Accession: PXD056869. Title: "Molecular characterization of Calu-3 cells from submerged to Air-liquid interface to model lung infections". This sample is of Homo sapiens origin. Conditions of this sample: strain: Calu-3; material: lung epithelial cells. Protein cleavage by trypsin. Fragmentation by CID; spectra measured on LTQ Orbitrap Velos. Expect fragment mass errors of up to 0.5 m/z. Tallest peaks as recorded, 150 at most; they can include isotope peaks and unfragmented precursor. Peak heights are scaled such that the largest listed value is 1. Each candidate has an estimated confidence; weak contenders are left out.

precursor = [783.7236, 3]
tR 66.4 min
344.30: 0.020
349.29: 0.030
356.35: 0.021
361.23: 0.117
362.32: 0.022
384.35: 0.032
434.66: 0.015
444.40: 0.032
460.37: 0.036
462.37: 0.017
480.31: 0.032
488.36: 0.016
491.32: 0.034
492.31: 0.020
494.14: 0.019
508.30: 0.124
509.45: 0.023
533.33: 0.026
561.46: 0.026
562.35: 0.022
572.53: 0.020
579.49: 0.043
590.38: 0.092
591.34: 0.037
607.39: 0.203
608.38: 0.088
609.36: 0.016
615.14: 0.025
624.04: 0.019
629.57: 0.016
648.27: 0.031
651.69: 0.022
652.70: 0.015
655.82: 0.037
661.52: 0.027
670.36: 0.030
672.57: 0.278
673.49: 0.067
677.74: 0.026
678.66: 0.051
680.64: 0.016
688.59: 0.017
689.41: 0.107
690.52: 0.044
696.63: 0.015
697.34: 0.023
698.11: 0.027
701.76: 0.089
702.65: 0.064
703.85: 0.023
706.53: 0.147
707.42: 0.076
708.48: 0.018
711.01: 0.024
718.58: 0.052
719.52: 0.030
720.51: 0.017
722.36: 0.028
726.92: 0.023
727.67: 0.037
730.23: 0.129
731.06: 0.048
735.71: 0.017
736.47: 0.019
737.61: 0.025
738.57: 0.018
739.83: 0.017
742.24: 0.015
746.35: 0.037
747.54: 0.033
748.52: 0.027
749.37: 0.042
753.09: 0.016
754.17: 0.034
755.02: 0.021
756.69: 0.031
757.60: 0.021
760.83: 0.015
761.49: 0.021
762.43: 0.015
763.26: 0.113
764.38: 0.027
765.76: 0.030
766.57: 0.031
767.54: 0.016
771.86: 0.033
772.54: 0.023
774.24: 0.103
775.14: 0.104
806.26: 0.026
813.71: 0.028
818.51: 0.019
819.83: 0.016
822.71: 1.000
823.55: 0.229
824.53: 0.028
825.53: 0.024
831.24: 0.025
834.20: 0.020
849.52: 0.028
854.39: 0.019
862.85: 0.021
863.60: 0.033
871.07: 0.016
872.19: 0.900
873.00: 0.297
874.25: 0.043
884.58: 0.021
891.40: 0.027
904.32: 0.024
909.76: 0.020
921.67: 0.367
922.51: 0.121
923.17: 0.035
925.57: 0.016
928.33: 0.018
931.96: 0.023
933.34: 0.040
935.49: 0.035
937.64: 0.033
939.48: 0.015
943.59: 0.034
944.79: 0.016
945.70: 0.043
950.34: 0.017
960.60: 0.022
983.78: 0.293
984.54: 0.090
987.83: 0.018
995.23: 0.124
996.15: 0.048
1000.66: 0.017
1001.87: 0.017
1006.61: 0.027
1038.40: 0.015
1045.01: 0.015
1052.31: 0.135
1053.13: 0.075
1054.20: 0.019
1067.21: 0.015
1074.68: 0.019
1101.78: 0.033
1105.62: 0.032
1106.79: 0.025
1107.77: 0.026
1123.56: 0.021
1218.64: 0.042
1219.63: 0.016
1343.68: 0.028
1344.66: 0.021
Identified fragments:
822.71	y15(2+)
872.19	y16(2+)
921.67	y17(2+)
672.57	y12(2+)
607.39	b5
706.53	b6
1052.31	y19(2+)
730.23	y13(2+)
995.23	y18(2+)
508.30	b4
361.23	b3
689.41	b6-17
590.38	b5-17
701.76	y19(3+)
608.38	b5 isotope
707.42	b6 isotope
690.52	b6-17 isotope
591.34	b5-17 isotope
670.36	y5
1343.68	y12
1006.61	b9
533.33	y4
509.45	b4 isotope
362.32	b3 isotope
Best hit: FVNFVVGQDPGSDVAFHFNPR [near certain]
PTMs: none
Molecular formula: C109H153N29O30
Monoisotopic mass: 2348.1338 Da
Precursor error: +6.4 ppm
Intensity explained: 49%
Backbone bonds with an ion: 9 of 20
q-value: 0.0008
Protein's organism: Homo sapiens